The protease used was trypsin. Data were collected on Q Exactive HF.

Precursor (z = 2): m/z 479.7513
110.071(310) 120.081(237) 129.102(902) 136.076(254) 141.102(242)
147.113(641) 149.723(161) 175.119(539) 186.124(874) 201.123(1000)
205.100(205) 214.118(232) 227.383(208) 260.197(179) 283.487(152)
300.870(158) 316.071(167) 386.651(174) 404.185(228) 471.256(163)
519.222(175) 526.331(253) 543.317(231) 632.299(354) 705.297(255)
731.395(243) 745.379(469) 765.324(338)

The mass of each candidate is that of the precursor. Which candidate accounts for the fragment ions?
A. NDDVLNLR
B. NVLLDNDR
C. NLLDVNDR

The peptide is NVLLDNDR (B).

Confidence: confident, 99%
Fragment assignments: y1 +R (175.119) | y3 +ND (404.185) | y4 +D (519.222) | y5 +L (632.299) | y6 +L (745.379) | b2 +NV (214.118) | a2 (186.124)